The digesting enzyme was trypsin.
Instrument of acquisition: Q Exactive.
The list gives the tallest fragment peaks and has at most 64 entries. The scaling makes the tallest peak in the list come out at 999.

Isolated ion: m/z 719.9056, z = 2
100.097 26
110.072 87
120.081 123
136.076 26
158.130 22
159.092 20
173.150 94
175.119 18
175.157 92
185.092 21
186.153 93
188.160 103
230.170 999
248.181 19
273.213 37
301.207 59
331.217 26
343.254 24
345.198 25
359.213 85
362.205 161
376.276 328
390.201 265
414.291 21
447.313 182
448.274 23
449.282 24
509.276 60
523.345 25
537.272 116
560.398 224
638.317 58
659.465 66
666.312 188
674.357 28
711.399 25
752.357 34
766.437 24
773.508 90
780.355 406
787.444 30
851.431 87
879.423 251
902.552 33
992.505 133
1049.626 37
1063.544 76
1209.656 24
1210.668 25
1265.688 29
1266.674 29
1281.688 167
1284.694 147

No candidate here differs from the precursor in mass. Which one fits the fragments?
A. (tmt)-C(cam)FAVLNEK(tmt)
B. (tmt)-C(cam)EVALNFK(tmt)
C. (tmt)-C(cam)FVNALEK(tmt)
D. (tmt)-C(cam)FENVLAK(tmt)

It's D: (tmt)-C(cam)FENVLAK(tmt). Matched b and y ions stand at 6 for A, 5 for B, 6 for C and 14 for D.

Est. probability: 99%
Peak labels: 120.081 = imm(F) | 230.170 = whole tag | 362.205 = a1 | 376.276 = y1 | 390.201 = b1 | 447.313 = y2 | 509.276 = a2 | 537.272 = b2 | 560.398 = y3 | 638.317 = a3 | 659.465 = y4 | 666.312 = b3 | 711.399 = precursor-17(2+) | 752.357 = a4 | 773.508 = y5 | 780.355 = b4 | 851.431 = a5 | 879.423 = b5 | 902.552 = y6 | 992.505 = b6 | 1049.626 = y7 | 1063.544 = b7